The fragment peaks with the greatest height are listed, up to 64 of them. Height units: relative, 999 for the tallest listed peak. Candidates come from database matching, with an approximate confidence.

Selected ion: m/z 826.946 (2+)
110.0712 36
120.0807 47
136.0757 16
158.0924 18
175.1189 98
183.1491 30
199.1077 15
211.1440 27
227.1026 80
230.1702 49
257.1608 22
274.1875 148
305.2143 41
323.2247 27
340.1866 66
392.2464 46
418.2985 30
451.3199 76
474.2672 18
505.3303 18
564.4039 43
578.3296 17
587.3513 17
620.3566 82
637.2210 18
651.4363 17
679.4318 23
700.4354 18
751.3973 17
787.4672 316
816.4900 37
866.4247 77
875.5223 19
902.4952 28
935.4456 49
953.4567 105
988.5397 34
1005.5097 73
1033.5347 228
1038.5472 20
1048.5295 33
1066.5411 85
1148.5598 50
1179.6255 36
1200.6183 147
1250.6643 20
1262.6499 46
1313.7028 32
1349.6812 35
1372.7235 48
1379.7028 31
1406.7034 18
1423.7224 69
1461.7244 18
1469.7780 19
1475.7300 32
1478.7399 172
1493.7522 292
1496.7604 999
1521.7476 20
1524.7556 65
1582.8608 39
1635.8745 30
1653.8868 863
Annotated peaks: 175.1189 -> y1 +R; 274.1875 -> y2 +V; 474.2672 -> y4 +AE; 587.3513 -> y5 +I; 700.4354 -> y6 +I; 787.4672 -> y7 +S; 902.4952 -> y8 +D; 1033.5347 -> y9 +M; 1148.5598 -> y10 +D; 392.2464 -> b1 +(+304.21)-S; 505.3303 -> b2 +L; 620.3566 -> b3 +D; 751.3973 -> b4 +M; 866.4247 -> b5 +D; 953.4567 -> b6 +S; 1066.5411 -> b7 +I; 1179.6255 -> b8 +I; 1250.6643 -> b9 +A; 1379.7028 -> b10 +E; 158.0924 -> y1-17; 257.1608 -> y2-17; 935.4456 -> b6-18; 1048.5295 -> b7-18; 1038.5472 -> a7; 305.2143 -> intact tag
Ranked matches: {"(+304.21)-SLDMDSIIAEVR": "99%"}
PTMs: a TMTpro tag on the N-terminus
Calculated monoisotopic mass: 1651.8776 Da
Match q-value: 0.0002
Precursor neutral mass: 1651.877 Da
Residues whose order the peaks leave open: none

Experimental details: The sample analysed here came from Rattus norvegicus. Experimental condition: material: hippocampus; time: aged (70 weeks old at start); tmt mix: ethanol gavage and water gavage rats; fraction: 21. Digestion: trypsin. The data come from Q Exactive HF.